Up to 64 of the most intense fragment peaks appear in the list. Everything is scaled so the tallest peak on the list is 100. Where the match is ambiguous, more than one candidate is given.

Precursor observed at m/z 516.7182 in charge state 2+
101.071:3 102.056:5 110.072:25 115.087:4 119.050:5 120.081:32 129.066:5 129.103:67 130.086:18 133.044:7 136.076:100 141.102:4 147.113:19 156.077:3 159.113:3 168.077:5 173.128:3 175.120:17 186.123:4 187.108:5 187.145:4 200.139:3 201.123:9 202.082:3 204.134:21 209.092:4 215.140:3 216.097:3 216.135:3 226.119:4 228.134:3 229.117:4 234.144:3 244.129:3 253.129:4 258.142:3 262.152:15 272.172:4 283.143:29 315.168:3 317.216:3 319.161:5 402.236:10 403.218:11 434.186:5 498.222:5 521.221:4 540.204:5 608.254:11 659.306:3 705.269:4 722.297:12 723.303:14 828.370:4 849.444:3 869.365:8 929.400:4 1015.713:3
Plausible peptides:
1. YFNSSDDGK, probability 99%
Modified residues: none
Monoisotopic mass: 1031.4196 Da
Bond coverage: 8 of 8
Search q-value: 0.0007
Peak annotations: 136.076 imm Y, 129.103 y_1-H2O, 120.081 imm F, 283.143 a_2, 204.134 y_2, 147.113 y_1, 130.086 y_1-NH3, 722.297 y_7, 608.254 y_6, 869.365 y_8, 319.161 y_3, 434.186 y_4, 187.108 y_2-NH3, 521.221 y_5, 705.269 y_7-NH3, 186.123 y_2-H2O, 202.082 int(NS)

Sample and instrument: Digest: trypsin. Instrument used: Q Exactive HF. Fragmentation used: HCD.